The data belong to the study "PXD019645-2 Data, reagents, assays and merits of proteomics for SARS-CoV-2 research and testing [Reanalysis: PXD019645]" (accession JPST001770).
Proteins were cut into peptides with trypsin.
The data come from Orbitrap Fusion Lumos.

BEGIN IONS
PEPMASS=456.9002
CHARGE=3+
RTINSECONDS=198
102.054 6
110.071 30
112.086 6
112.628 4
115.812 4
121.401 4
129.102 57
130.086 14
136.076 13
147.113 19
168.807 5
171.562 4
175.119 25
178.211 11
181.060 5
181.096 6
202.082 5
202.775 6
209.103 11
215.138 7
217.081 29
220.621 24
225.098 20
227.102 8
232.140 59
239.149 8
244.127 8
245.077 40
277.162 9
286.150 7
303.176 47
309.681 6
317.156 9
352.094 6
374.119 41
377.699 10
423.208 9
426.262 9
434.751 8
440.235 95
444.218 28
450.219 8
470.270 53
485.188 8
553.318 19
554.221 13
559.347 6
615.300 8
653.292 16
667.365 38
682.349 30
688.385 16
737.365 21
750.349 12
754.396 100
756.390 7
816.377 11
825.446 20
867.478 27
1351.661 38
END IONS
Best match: KDEEISNLHQR [99%]
Modified residues: none; Precursor error: -0.4 ppm; Intensity explained: 54%; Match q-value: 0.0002; Residues the ladder does not order: K1-D2
What each peak is: 102.054: Imm-E | 110.071: Imm-H | 112.086: Imm-R-NH3 | 175.119: y1 | 202.082: int SN | 217.081: int DE-CO | 220.621: y3²⁺ | 227.102: b2-NH3 | 244.127: b2 | 245.077: int DE | 277.162: y4²⁺ | 286.150: y2-NH3 | 303.176: y2 | 374.119: int DEE | 377.699: y6²⁺ | 423.208: y3-NH3 | 440.235: y3 | 485.188: b4-NH3 | 553.318: y4 | 615.300: b5 | 667.365: y5 | 737.365: y6-NH3 | 754.396: y6 | 816.377: b7 | 867.478: y7